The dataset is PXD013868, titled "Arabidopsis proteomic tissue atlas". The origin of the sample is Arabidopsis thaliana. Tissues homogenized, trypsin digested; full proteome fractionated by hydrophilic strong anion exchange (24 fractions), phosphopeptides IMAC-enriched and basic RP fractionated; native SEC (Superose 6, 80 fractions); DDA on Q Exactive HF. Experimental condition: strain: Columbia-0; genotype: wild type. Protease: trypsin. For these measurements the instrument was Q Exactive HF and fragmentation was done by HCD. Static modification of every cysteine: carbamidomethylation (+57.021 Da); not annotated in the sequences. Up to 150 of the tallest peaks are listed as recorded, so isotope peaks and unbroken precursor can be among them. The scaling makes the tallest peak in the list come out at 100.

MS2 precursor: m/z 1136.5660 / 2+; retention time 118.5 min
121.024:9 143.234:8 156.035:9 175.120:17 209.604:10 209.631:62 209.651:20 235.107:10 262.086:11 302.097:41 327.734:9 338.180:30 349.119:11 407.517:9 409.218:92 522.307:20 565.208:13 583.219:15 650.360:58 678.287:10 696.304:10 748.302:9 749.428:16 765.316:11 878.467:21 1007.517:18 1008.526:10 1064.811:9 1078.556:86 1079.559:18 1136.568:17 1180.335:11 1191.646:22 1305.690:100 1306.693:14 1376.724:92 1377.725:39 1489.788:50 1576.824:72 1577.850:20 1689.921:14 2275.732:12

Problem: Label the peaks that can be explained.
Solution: y1 175.120 | b2 235.107 | NM(ox) internal 262.086 | y2 338.180 | SNM(ox) internal 349.119 | y3 409.218 | y4 522.307 | b5-H2O 565.208 | b5 583.219 | y5 650.360 | b6-H2O 678.287 | b6 696.304 | y6 749.428 | b7-H2O 765.316 | y7 878.467 | y8 1007.517 | y8 M+1 1008.526 | y9 1078.556 | y9 M+1 1079.559 | precursor++ 1136.568 | y10 1191.646 | y11 1305.690 | y11 M+1 1306.693 | y12 1376.724 | y12 M+1 1377.725 | y13 1489.788 | y14 1576.824 | y15 1689.921

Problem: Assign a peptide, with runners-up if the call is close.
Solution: SFSNM(ox)LSLANLAEEVQIAYR, probability 99%

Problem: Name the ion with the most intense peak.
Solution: m/z: 1305.690 | Ion: y11 | Description: the last 11 residues (NLAEEVQIAYR), charge 1+

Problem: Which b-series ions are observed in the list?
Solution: b2, b5 and b6.

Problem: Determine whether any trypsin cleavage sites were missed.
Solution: Missed cleavages: none.

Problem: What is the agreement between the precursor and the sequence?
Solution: theoretical_mz=1136.5675; error=-1.4 ppm.